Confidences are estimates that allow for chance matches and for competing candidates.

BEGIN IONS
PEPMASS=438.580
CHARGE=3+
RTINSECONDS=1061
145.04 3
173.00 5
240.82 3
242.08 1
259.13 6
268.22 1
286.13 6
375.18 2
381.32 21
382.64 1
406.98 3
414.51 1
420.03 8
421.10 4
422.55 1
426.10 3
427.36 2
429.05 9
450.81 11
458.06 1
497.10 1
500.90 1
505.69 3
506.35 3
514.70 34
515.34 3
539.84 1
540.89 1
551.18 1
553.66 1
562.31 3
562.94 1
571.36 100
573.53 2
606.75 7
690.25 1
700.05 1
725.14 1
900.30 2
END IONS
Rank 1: TAIQSLEPGNKR [0.99]
Modifications: none | Molecular formula: C55H96N18O19 | Calculated monoisotopic mass: 1312.7099 Da | Matched intensity: 71% | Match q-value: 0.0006 | Taxon: Trichococcus patagoniensis | Observed mass: 1312.718 Da | Stretches of unproven order: S5-R12
Fragment annotation: a2 145.04; b2 173.00; y10+++ 381.32; y8++ 450.81; y9-H2O++ 505.69; y9++ 514.70; y5 or y10++ 571.36; y11++ 606.75; y8 900.30

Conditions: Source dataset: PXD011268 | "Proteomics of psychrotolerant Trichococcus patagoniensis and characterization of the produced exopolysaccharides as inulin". In terms of species, the sample is from Trichococcus patagoniensis. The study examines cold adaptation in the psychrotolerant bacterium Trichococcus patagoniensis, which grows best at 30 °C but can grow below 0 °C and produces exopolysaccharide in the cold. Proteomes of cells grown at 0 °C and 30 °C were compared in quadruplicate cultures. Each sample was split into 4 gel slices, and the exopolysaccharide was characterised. Conditions of this sample: strain: DSM 18806T; material: cells; treatment: growth at 0 °C; extract: French press lysate, in-gel tryptic digest; fraction: gel slice c. Proteins were cut into peptides with trypsin. Which instrument and fragmentation? LTQ Orbitrap and CID. MS2 resolution: low (0.5 m/z tolerance).